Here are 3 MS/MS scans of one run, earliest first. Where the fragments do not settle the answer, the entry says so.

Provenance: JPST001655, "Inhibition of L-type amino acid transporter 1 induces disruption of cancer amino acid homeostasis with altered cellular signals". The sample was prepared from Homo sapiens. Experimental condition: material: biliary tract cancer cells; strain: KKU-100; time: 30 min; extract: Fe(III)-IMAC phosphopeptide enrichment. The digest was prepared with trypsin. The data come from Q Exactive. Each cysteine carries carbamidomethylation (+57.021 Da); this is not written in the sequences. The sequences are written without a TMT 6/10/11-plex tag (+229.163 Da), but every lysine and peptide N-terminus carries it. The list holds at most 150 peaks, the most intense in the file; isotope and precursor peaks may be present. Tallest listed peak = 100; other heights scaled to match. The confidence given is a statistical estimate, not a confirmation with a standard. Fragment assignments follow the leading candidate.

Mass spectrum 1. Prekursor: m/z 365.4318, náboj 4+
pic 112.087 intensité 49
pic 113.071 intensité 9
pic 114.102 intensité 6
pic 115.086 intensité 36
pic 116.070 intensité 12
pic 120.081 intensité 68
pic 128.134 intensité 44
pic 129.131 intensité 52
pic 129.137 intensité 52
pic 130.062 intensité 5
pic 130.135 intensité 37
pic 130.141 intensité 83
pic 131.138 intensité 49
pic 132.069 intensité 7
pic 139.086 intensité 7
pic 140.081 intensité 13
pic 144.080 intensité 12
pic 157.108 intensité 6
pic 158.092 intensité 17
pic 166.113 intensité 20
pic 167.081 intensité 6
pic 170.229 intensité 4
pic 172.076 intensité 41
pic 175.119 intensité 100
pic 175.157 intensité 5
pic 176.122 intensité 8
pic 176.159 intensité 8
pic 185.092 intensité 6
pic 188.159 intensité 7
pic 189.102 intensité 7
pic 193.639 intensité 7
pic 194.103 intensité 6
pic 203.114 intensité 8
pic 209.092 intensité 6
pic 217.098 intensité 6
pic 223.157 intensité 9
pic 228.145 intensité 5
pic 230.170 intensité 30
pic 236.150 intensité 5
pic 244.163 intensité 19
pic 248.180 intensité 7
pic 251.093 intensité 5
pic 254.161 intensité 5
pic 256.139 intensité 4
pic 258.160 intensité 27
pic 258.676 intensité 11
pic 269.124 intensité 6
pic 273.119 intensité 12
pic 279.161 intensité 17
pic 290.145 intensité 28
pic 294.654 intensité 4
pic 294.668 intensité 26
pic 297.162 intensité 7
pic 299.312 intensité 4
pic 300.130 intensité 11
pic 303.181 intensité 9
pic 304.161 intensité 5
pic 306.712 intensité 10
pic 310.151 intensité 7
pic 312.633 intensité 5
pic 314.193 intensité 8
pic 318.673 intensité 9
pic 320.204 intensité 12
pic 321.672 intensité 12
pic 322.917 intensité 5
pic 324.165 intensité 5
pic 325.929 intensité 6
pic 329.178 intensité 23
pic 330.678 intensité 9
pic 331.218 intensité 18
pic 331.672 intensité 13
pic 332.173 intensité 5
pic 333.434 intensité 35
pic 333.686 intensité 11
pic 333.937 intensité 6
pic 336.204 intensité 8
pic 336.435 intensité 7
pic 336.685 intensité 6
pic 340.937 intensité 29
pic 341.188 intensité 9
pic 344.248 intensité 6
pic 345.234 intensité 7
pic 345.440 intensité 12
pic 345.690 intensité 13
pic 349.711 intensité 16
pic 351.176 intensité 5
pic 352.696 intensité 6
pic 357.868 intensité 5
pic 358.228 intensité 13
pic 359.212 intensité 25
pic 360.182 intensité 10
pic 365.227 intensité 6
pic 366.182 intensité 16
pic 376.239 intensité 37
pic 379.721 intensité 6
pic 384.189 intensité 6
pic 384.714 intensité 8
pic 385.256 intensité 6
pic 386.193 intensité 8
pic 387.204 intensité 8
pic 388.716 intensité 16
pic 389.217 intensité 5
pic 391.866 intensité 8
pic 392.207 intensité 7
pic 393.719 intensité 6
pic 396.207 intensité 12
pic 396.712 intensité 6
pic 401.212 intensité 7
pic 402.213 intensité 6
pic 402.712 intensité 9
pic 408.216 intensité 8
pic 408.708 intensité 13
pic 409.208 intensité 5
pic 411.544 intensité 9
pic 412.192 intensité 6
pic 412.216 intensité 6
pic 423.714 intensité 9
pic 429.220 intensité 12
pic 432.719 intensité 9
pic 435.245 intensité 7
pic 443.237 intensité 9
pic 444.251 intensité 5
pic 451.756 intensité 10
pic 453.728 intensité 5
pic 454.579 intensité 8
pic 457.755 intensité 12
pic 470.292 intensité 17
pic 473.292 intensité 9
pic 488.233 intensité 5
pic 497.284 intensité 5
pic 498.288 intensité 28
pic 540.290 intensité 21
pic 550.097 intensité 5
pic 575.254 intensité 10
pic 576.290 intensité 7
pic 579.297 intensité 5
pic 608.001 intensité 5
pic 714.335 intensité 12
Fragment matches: y(1) = 175.119; y(2) = 331.218; y(2)(2+) = 166.113; y(4)(2+) = 279.161; y(5)(2+) = 352.696; b(1)(2+) = 193.639; b(3)(2+) = 294.668; y(1)-H2O = 157.108; y(1)-NH3 = 158.092; y(2)-NH3 = 314.193; y(3)-NH3 = 443.237; y(4)-NH3 = 540.290; y(6)-H3PO4(2+) = 387.204; y(8)-H3PO4(2+) = 488.233; b(4)-H3PO4(2+) = 329.178; b(5)-H3PO4(2+) = 402.712; precursor-H3PO4(4+) = 340.937; Imm-R-NH3 = 112.087; Imm-F = 120.081; tag ion = 230.170; reporter ion = 128.134; reporter ion = 129.131; reporter ion = 129.137; reporter ion = 130.135; reporter ion = 130.141; reporter ion = 131.138; y(1) 13C = 176.122; precursor-H3PO4(4+) 13C = 341.188
Putative peptide: RSDS[+79.9663]FPERR
Match confidence: 95%
Could also be: RS[+79.9663]DSFPERR, 5%
The fragments leave the site open.
Modified residues: phosphorylation on S4 | Intensity explained: 43% | Protein match: Negative elongation factor E (NELFE, P18615) | Location: 248-256 | Stretches of unproven order: S2-D3, P6-E7

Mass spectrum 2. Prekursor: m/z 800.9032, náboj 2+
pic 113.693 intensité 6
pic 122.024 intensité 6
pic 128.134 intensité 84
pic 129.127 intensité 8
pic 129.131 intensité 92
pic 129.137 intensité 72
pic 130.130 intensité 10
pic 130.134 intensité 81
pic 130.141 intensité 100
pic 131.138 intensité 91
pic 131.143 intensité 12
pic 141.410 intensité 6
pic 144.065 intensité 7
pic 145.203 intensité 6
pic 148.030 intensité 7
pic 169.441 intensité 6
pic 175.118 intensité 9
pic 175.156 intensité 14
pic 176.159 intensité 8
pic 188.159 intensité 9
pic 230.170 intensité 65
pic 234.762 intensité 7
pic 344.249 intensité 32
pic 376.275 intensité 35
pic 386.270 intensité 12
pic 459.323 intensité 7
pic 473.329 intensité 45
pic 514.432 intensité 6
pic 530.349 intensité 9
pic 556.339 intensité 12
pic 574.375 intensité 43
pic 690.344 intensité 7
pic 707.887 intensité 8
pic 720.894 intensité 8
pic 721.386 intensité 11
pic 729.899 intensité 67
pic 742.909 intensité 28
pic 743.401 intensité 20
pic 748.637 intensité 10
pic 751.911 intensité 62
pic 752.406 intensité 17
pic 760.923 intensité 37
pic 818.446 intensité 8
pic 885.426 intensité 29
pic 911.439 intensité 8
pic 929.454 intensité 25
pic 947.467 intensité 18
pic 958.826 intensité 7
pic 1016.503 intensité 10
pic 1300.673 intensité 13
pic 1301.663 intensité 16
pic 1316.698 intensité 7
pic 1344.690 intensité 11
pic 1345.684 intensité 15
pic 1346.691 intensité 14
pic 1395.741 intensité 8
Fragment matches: y(1) = 376.275; y(2) = 473.329; y(3) = 574.375; y(5) = 818.446; b(1) = 386.270; y(7)-H3PO4 = 1016.503; b(3)-H3PO4 = 556.339; b(6)-H3PO4 = 929.454; a(2) = 459.323; precursor-H3PO4(2+) = 751.911; tag ion = 230.170; reporter ion = 128.134; reporter ion = 129.127; reporter ion = 129.131; reporter ion = 129.137; reporter ion = 130.130; reporter ion = 130.134; reporter ion = 130.141; reporter ion = 131.138; reporter ion = 131.143; precursor-H3PO4(2+) 13C = 752.406
Putative peptide: RTS[+79.9663]EEDTPK
Match confidence: 75%
Could also be: RT[+79.9663]SEEDTPK, 20%
The fragments leave the site open.
Protein match: Inhibitor of growth protein 5 (ING5, Q8WYH8) | Location: 146-154

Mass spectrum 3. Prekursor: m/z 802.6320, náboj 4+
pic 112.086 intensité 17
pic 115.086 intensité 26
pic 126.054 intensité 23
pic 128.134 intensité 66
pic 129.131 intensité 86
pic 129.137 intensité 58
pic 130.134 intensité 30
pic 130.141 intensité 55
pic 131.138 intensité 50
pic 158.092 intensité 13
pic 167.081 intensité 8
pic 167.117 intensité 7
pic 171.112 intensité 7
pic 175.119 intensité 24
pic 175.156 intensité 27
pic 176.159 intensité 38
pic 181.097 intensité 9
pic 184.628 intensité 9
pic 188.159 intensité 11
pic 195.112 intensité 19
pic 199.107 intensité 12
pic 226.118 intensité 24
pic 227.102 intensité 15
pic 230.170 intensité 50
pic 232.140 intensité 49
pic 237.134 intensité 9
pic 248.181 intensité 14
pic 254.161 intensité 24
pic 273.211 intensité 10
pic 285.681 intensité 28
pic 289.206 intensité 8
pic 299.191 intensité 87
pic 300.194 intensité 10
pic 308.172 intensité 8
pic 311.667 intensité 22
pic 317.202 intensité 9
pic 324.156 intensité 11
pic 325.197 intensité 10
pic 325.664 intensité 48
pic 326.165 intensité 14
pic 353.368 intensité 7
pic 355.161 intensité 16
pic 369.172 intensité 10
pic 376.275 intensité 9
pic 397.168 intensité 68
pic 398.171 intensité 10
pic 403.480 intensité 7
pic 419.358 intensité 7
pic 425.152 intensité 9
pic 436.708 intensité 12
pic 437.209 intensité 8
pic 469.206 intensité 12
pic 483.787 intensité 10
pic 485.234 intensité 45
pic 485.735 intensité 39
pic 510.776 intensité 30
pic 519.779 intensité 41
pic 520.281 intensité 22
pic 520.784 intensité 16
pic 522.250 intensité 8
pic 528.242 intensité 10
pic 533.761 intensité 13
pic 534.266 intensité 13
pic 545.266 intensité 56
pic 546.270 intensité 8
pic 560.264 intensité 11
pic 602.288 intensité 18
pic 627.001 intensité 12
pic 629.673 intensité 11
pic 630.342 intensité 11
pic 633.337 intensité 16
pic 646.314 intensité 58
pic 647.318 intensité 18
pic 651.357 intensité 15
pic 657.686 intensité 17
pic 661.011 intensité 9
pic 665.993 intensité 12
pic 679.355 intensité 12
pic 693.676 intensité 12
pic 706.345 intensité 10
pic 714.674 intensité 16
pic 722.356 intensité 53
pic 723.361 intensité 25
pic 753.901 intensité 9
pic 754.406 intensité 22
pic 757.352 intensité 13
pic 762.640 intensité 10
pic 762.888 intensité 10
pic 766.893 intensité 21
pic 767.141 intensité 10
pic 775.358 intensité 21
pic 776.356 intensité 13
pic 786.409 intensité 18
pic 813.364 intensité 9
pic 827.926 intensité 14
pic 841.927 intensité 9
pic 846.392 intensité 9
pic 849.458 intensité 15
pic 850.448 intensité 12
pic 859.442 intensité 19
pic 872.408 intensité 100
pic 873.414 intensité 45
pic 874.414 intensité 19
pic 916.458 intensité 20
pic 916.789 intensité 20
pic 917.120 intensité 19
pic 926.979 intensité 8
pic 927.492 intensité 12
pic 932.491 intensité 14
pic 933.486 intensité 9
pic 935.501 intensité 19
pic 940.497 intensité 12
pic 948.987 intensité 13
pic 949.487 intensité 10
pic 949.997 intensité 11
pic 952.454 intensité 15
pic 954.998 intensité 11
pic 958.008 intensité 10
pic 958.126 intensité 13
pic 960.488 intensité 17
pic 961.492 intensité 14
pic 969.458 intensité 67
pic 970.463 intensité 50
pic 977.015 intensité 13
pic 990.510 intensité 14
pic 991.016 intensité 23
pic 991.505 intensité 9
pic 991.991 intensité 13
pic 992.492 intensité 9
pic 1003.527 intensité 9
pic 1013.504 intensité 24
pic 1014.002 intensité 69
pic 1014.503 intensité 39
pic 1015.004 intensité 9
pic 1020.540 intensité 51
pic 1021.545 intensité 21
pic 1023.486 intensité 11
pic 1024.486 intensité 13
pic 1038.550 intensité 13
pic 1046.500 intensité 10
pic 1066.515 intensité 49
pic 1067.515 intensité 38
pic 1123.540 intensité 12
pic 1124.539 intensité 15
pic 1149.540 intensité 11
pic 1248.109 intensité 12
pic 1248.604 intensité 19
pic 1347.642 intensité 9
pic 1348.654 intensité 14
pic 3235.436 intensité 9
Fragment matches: y(1) = 175.119; y(2) = 232.140; y(3)(2+) = 181.097; y(5) = 545.266; y(6) = 646.314; y(7) = 775.358; y(8) = 872.408; y(8)(2+) = 436.708; y(9) = 969.458; y(9)(2+) = 485.234; y(10) = 1066.515; y(10)(2+) = 533.761; b(1) = 397.168; b(3)(2+) = 325.664; b(16)(3+) = 714.674; y(1)-NH3 = 158.092; y(5)-NH3 = 528.242; y(7)-H2O = 757.352; y(13)-CH4SO = 1347.642; y(24)-H2O(2+) = 1348.654; b(7)-H3PO4 = 1020.540; b(7)-H3PO4(2+) = 510.776; b(15)-H3PO4(2+) = 948.987; a(1) = 369.172; internal-PPE = 324.156; internal-PAR = 325.197; internal-PQE = 355.161; internal-PQQD = 469.206; internal-PARPQE = 679.355; internal-PRPQQD = 722.356; Imm-R-NH3 = 112.086; tag ion = 230.170; reporter ion = 128.134; reporter ion = 129.131; reporter ion = 129.137; reporter ion = 130.134; reporter ion = 130.141; reporter ion = 131.138; b(3)(2+) 13C = 326.165; b(1) 13C = 398.171; y(8)(2+) 13C = 437.209; y(9)(2+) 13C = 485.735; y(10)(2+) 13C = 534.266; y(5) 13C = 546.270; y(6) 13C = 647.318; internal-PRPQQD 13C = 723.361; y(7) 13C = 776.356; y(8) 13C = 873.414; y(8) 13C2 = 874.414; b(15)-H3PO4(2+) 13C = 949.487; b(15)-H3PO4(2+) 13C2 = 949.997; y(9) 13C = 970.463; b(7)-H3PO4 13C = 1021.545; y(10) 13C = 1067.515
Putative peptide: S[+79.9663]PRPQQDPARPQEPTM[+15.9949]PPPETPSEGR
Match confidence: 99%
Could also be: none
Modified residues: phosphorylation on S1 and oxidation on M16 | Intensity explained: 53% | Protein match: Protein PML (PML, P29590) | Location: 8-33 | Stretches of unproven order: P2-R3, P4-M16, P22-S23